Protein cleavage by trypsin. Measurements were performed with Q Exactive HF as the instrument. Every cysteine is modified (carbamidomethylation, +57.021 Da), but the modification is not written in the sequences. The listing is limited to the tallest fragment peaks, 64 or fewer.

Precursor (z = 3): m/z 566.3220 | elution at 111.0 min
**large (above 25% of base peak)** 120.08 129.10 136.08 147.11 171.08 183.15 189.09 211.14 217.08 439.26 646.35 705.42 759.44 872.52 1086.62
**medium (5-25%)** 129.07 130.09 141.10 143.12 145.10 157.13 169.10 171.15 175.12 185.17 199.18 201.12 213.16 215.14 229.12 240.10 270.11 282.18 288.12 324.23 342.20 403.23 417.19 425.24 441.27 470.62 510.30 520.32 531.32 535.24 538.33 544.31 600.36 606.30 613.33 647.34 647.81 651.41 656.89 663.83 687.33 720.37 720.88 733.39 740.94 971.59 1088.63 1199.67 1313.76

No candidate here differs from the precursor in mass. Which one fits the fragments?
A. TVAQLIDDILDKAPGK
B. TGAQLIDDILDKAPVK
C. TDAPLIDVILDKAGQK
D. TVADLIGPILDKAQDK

Selected: C, TDAPLIDVILDKAGQK.

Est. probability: 0.99
Assignments:
int(AG): 129.07
y1-H2O+: 129.10
y1-NH3+: 130.09
int(AP-CO): 141.10
y1+: 147.11
int(AP): 169.10
int(PL-CO): 183.15
int(VI-CO): 185.17
a2+: 189.09
int(ID-CO): 201.12
int(PL): 211.14
int(VI): 213.16
b2+: 217.08
int(ID): 229.12
b3-H2O+: 270.11
int(APL): 282.18
b3+: 288.12
int(PLI): 324.23
int(LID): 342.20
y4+: 403.23
int(PLID): 439.26
int(LIDV): 441.27
y13+++: 470.62
y5+: 531.32
y11++: 600.36
y6+: 646.35
int(PLIDVI): 651.41
y12++: 656.89
y13++: 705.42
y14++: 740.94
y7+: 759.44
y8+: 872.52
y9+: 971.59
y10+: 1086.62